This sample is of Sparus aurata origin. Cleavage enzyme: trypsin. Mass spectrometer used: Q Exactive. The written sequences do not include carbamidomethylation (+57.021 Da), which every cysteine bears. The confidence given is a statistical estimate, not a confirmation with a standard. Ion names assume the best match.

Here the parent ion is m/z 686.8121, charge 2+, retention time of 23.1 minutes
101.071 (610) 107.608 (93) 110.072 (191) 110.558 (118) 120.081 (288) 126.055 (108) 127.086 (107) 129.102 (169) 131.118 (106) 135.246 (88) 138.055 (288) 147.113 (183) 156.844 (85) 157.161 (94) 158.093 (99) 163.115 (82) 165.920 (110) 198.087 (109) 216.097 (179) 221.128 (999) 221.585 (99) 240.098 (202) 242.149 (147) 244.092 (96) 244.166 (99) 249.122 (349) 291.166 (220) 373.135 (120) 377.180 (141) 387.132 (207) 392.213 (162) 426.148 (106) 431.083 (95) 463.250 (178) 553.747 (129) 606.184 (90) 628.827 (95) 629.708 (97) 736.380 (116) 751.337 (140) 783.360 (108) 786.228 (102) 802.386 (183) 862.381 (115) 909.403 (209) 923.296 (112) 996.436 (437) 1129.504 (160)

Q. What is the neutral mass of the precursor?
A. 1371.610 Da; that is (m/z − 1.00728) times 2.

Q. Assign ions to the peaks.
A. 147.113: y1, 291.166: y3, 392.213: y4, 463.250: y5, 751.337: y7, 909.403: y9, 996.436: y10, 249.122: b2, 377.180: b3, 129.102: y1-H2O, 553.747: y11-H2O(2+), 221.128: a2, 198.087: QS-H2O internal, 216.097: QS internal, 101.071: imm(Q), 120.081: imm(F)

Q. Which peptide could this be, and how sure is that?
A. TFQSSACQATSGK (prob. 0.99)

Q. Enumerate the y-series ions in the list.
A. y1, y3, y4, y5, y7, y9 and y10.